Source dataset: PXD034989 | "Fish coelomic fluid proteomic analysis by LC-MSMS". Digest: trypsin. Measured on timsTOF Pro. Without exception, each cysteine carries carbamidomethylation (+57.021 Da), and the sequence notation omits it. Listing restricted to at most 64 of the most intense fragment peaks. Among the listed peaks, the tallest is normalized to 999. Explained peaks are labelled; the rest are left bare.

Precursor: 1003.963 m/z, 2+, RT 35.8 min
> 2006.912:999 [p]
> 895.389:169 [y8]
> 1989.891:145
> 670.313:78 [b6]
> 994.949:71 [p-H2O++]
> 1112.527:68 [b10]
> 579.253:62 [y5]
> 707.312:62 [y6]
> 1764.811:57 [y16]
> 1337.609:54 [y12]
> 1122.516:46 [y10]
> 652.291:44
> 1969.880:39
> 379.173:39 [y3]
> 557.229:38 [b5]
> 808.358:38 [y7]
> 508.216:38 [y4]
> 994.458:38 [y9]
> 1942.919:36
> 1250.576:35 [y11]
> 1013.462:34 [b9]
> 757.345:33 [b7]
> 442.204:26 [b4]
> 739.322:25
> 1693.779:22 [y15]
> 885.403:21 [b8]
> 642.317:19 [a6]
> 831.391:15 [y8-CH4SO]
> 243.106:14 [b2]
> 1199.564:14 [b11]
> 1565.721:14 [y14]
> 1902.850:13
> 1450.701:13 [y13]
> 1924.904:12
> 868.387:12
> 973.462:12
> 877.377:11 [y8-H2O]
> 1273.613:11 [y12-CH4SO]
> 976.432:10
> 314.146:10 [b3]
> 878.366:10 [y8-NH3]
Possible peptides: {"NQAQDLSQQVSTQAEGM[Oxidation]R": "99%"}
Elemental formula: C78H131N27O33S | Monoisotopic mass: 2005.9123 Da | Intensity explained: 86% | Backbone bonds with an ion: 14 of 17 | Neutral mass: 2005.911 Da | Stretches of unproven order: N1-Q2, G16-R18